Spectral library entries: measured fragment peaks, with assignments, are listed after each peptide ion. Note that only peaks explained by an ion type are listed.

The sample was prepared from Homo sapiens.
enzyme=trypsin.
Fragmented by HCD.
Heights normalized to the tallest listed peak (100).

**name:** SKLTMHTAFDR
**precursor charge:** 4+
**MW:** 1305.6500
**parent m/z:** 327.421
m/z (Th)  int  ion
110.0721  30  H immonium
112.0876  4  R-NH3 immonium
120.0816  100  F immonium
145.0981  3  internal TA-CO
157.1095  2  y1-H2O
158.0927  10  y1-NH3
173.0927  1  internal TA
175.1197  65  y1
198.1245  5  b2-H2O
199.1081  2  b2-NH3
216.1351  14  b2
219.1128  3  y3 2+
221.1038  7  internal HT-H2O
239.1142  6  internal HT
241.1132  3  internal MH-CO
263.1036  1  internal FD
269.1078  19  internal MH
272.1365  4  y2-H2O
273.1201  12  y2-NH3
290.1470  68  y2
310.1529  3  internal HTA
311.2088  5  b3-H2O
329.2185  5  b3
340.6834  2  b6-H2O 2+
349.6883  4  b6 2+
352.1444  5  internal TMH-H2O
364.6788  10  y6-H2O 2+
370.1536  5  internal TMH
373.6845  3  y6 2+
391.2072  8  b7-H2O 2+
400.2149  3  b7 2+
420.1909  2  y3-NH3
430.1989  3  y7-H2O 2+
437.2162  18  y3
471.2028  2  internal TMHT
508.2546  8  y4
543.2983  3  b5-H2O
561.3116  4  b5
591.2917  5  y5-H2O
609.3026  18  y5
698.3738  4  b6
728.3514  3  y6-H2O
746.3633  4  y6
Est. probability: 98%

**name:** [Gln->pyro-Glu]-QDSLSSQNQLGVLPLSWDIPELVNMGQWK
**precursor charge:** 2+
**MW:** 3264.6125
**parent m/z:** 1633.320
m/z (Th)  int  ion
129.1022  9  y1-H2O
130.0862  3  y1-NH3
147.1127  4  y1
216.0972  2  internal SQ
243.1086  7  internal QN
333.1919  7  y2
340.1870  3  internal IPE
416.2130  3  internal LSSQ
427.1825  4  b4
461.2517  3  y3
514.2151  9  b5
518.2720  9  y4
599.2818  8  internal PLSWD
649.3134  3  y5
711.2946  4  b7-H2O
712.3676  8  internal PLSWDI
729.3056  3  b7
763.3560  37  y6
826.3301  3  b8-NH3
843.3517  7  b8
862.4225  11  y7
953.3954  2  b9-H2O
954.3842  9  b9-NH3
971.4073  33  b9
975.5101  11  y8
1066.4785  8  b10-H2O
1067.4698  10  b10-NH3
1084.4891  34  b10
1124.4855  9  b11-NH3
1141.5176  15  b11
1201.6031  100  y10
1223.5475  4  b12-NH3
1240.5833  8  b12
1314.6969  16  y11
1336.6399  4  b13-NH3
1429.7213  16  y12
1615.7920  8  y13
1624.7874  16  prec-NH3 2+
1895.9462  6  y16-NH3
1912.9652  50  y16
2009.0220  3  y17-NH3
2026.0509  21  y17
Est. probability: 99%

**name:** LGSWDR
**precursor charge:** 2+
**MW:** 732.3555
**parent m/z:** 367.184
m/z (Th)  int  ion
143.1175  7  a2
158.0925  3  y1-NH3
159.0914  7  W immonium
171.1123  12  b2
175.1186  28  y1
246.1236  3  internal SW-CO
258.1462  1  b3
273.1197  5  y2-NH3
274.1195  3  internal SW
290.1447  8  y2
301.6381  3  y5-H2O 2+
358.1788  2  prec-H2O 2+
459.1955  2  y3-NH3
476.2237  14  y3
563.2559  35  y4
602.2664  23  y5-H2O
620.2769  100  y5
Est. probability: 99%

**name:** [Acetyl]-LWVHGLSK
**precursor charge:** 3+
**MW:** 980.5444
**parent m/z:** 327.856
m/z (Th)  int  ion
110.0711  25  H immonium
128.1069  100  a1
129.1021  21  y1-H2O
130.0863  15  y1-NH3
143.1177  7  internal GL-CO
147.1128  14  y1
159.0918  31  W immonium
171.1124  3  internal GL
195.0875  14  internal HG
209.1398  4  internal VH-CO
216.1341  8  y2-H2O
234.1447  19  y2
237.1346  12  internal VH
271.1582  20  y5 2+
289.6583  8  b4 2+
294.1555  9  internal VHG
308.1711  8  internal HGL
314.1860  7  a2
318.1682  5  b5 2+
320.6925  5  y6 2+
347.2287  4  y3
386.2417  2  y4-H2O
395.2038  6  internal HGLS
404.2501  24  y4
405.2180  5  y7-NH3 2+
407.2415  5  internal VHGL
423.2144  6  internal WVH
523.2994  5  y5-H2O
541.3088  25  y5
640.3787  9  y6
Est. probability: 99%